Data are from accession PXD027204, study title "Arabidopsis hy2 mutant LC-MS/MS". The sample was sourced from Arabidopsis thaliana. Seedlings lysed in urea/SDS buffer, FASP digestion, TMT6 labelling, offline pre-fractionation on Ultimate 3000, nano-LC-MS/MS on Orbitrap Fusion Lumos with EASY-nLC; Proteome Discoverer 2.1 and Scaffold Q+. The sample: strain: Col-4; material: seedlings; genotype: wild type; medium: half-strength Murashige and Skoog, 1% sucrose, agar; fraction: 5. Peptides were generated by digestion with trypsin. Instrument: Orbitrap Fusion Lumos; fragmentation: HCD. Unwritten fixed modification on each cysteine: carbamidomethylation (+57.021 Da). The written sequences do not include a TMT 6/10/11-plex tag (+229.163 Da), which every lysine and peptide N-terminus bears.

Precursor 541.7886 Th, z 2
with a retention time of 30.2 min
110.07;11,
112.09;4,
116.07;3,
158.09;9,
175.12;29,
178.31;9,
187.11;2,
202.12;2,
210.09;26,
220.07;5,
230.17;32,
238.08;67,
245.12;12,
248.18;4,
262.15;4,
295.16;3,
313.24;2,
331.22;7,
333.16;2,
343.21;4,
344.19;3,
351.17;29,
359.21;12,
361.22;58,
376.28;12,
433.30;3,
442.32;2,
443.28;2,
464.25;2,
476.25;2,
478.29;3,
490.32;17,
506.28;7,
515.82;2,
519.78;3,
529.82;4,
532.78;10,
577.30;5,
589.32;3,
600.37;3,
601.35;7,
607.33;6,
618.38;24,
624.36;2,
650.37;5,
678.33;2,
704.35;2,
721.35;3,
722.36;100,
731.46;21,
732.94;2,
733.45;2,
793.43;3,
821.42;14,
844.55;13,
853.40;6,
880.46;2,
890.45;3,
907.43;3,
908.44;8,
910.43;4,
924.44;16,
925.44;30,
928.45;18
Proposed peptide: EFTDVSR
Probability correct: 99%
Close rivals: nothing close
Mods: only the fixed ones
Elemental formula: C44[13C]4H76N11[15N]O16
Calculated mass: 1081.5607 Da
Mass error: +1.8 ppm
Bond coverage: 6 of 6
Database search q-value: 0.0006
Precursor neutral mass: 1081.563 Da
Explained peaks: [(112.09, "Imm-R-NH3"), (158.09, "y1-NH3"), (175.12, "y1"), (187.11, "internal-VS"), (230.17, "cleaved tag"), (245.12, "y2-NH3"), (262.15, "y2"), (331.22, "a1"), (343.21, "y3-H2O"), (344.19, "y3-NH3"), (359.21, "b1"), (361.22, "y3"), (476.25, "y4"), (478.29, "a2"), (506.28, "b2"), (532.78, "parent-H2O++"), (577.30, "y5"), (589.32, "b3-H2O"), (607.33, "b3"), (704.35, "b4-H2O"), (722.36, "b4"), (793.43, "a5"), (821.42, "b5"), (890.45, "b6-H2O")]